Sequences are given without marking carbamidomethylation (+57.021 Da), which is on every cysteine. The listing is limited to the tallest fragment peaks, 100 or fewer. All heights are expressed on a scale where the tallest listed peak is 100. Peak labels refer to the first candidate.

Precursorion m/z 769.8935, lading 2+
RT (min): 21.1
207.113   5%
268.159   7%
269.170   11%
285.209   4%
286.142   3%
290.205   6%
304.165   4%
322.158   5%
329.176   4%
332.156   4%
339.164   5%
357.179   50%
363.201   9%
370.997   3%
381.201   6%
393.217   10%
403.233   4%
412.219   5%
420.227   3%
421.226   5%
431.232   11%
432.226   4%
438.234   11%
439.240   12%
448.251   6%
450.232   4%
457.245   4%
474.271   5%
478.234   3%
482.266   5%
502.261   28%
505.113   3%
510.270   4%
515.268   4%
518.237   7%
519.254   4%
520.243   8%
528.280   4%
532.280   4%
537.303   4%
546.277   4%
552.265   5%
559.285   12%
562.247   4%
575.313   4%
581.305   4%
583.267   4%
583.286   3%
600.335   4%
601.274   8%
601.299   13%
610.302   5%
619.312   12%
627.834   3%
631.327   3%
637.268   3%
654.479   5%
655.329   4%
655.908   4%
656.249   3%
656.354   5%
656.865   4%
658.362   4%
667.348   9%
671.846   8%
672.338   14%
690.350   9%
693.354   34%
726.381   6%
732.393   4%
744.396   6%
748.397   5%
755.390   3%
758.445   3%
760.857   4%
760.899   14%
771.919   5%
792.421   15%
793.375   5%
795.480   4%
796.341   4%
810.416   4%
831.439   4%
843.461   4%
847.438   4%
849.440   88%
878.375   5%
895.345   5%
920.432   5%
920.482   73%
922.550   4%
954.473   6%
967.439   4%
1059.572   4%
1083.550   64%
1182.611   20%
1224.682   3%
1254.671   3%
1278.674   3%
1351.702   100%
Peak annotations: 693.35: y5, 792.42: y6, 849.44: y7, 920.48: y8, 1083.55: y9, 1182.61: y10, 726.38: y13²⁺, 286.14: b3, 357.18: b4, 619.31: b6, 690.35: b7, 528.28: y4-H2O, 831.44: y7-H2O, 667.35: y12-NH3²⁺, 339.16: b4-H2O, 438.23: b5-H2O, 601.30: b6-H2O, 672.34: b7-H2O, 760.90: parent-H2O²⁺, 304.17: GVF internal, 431.23: PAVY internal, 559.29: PAVYAG internal
Ranked matches:
* STPAVYAGVFEEIR, 99%
PTMs: none; Formula: C70H107N17O22; Monoisotopic mass: 1537.7777 Da; Cleavages seen: 8 of 13; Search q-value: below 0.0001; Protein match: UvrABC system protein A (Amuc_2176, B2UPV5)

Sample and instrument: The origin of the sample is Akkermansia muciniphila ATCC BAA-835. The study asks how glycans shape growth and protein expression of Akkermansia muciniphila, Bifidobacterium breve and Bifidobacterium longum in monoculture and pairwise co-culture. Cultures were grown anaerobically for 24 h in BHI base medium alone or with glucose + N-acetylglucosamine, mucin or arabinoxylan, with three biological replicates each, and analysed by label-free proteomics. The proteins underwent trypsin digestion. Measured on timsTOF Pro.